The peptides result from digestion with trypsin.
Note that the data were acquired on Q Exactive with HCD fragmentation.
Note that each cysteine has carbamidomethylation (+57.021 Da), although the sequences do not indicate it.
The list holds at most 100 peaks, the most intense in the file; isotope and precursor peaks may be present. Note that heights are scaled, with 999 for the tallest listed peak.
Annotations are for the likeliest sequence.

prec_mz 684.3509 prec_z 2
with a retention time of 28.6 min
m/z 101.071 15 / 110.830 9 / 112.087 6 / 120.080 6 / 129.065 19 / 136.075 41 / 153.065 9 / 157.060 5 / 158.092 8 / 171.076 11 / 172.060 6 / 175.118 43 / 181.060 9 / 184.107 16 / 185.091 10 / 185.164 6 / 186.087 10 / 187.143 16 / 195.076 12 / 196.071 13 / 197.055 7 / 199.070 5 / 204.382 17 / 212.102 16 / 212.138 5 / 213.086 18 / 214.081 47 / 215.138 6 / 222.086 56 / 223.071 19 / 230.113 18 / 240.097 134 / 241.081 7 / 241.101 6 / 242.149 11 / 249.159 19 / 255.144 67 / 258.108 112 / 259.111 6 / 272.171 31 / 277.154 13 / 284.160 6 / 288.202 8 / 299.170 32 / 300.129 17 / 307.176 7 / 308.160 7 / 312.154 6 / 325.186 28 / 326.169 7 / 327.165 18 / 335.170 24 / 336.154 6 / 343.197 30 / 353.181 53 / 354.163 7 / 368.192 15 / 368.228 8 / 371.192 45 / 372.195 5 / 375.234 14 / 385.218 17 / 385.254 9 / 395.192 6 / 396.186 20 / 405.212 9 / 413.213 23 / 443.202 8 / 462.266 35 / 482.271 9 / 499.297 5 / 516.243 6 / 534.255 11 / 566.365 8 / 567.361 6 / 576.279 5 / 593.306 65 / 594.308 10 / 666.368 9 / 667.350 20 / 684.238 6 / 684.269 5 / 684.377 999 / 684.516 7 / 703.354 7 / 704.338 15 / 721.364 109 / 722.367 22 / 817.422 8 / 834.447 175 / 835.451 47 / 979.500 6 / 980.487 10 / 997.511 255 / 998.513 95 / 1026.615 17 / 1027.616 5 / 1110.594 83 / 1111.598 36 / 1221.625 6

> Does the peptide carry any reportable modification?
Modified: yes (acetylation on the N-terminus).

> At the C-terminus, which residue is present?
That is arginine (R).

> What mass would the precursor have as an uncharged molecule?
Result 1366.687 Da; calc: (m/z − 1.00728) × 2.

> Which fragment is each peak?
y8 997.511
y7 834.447
b2-H2O 240.097
b2 258.108
y6 721.364
y8 13C 998.513
y9 1110.594
y5 593.306
b3-H2O 353.181
y7 13C 835.451
b3 371.192
y1 175.118
immonium Y 136.075
y9 13C 1111.598
y4 462.266
a3 343.197
y6 13C 722.367
int LY-CO 249.159
a1 129.065
a2 230.113
int TL-CO 187.143
immonium Q 101.071
y6-NH3 704.338
y3 375.234
int LY 277.154
int LQ 242.149
b4 534.255
y5 13C 594.308
y8-NH3 980.487
int YLQ 405.212
y7-NH3 817.422
y2 288.202
y1-NH3 158.092
y6-H2O 703.354
b2-NH3 241.081
b3-NH3 354.163
b2-H2O 13C 241.101
int TL 215.138
b4-H2O 516.243
immonium R-NH3 112.087
b2 13C 259.111
y8-H2O 979.500
y5-NH3 576.279
b1 157.060
b3 13C 372.195

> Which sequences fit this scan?
[Acetyl]-NTLYLQMSSLR (85%) or another sequence or form (15%)

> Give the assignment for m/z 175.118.
The peak at m/z 175.118 belongs to y1, i.e. the last residue (R), charge 1+.

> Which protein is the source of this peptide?
Ig heavy chain V region 5-76 (P18529), residues 96 to 106 (not unique: other genes encoding it, 14).